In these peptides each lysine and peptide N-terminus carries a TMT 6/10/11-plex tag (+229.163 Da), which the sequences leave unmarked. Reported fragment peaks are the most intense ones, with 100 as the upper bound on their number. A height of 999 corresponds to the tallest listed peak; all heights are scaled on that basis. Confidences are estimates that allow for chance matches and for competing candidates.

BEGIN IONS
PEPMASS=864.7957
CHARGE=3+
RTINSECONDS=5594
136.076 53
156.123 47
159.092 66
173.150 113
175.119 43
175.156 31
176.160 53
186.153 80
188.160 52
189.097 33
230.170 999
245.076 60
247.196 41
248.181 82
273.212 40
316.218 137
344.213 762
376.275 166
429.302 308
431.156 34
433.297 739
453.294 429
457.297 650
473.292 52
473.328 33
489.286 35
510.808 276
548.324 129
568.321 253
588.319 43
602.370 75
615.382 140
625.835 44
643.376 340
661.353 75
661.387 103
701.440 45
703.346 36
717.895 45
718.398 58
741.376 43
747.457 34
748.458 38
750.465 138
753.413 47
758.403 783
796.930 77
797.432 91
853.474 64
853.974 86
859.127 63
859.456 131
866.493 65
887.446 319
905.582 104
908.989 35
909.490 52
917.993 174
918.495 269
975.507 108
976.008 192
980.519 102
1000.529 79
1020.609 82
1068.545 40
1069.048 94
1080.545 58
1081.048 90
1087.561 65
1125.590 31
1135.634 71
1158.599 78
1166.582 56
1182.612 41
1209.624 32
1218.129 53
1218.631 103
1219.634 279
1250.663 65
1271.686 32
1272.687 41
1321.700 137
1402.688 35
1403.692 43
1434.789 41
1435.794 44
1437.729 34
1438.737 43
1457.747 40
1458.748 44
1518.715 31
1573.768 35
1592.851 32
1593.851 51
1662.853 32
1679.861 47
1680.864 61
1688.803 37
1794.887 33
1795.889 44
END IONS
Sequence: NLWDEISAIADDDKDGK [99%]
PTMs: only the fixed ones
Monoisotopic mass: 2591.3687 Da
Precursor error: -1.3 ppm
Matched intensity: 80%
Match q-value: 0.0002
Protein match: GH15296p (Scp1, Q8MSI2)
Position in protein: 60-76
Species: Drosophila melanogaster
Precursor neutral mass: 2591.365 Da
Order not shown by the fragments: none
Fragment matches: imm. W (159.092), whole tag (230.170), internal-DE (245.076), a1+ (316.218), b1+ (344.213), y1+ (376.275), a2+ (429.302), internal-WDE (431.156), y2+ (433.297), y4++ (453.294), b2+ (457.297), internal-DK (473.292), y5++ (510.808), y3+ (548.324), y6++ (568.321), internal-DDK (588.319), a3+ (615.382), y7++ (625.835), b3+ (643.376), y8++ (661.353), internal-DDDK (703.346), y9++ (717.895), y9++ isotope (718.398), b4-NH3+ (741.376), y10++ (753.413), b4+ (758.403), y11++ (796.930), y11++ isotope (797.432), y12++ (853.474), y12++ isotope (853.974), prec-NH3+++ (859.127), a5+ (859.456), b5+ (887.446), y4+ (905.582), y13-H2O++ (908.989), y13-H2O++ isotope (909.490), y13++ (917.993), y13++ isotope (918.495), y14++ (975.507), y14++ isotope (976.008), b6+ (1000.529), y5+ (1020.609), y15++ (1068.545), y15++ isotope (1069.048), b15++ (1080.545), b15++ isotope (1081.048), b7+ (1087.561), y6+ (1135.634), b8+ (1158.599), y7+ (1250.663), b9+ (1271.686), b9+ isotope (1272.687), y8+ (1321.700), y9+ (1434.789), y9+ isotope (1435.794), b11+ (1457.747), b11+ isotope (1458.748), y11+ (1592.851), y11+ isotope (1593.851)

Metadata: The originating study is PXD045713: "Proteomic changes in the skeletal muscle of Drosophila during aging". Source organism: Drosophila melanogaster. Sample details: run type: fraction series; strain: w1118; material: thorax (skeletal muscle), male; mixed conditions: age 1 week and 8 weeks; fraction: 12. Proteolysis was carried out with trypsin. Spectra from Orbitrap Fusion, fragmentation method HCD.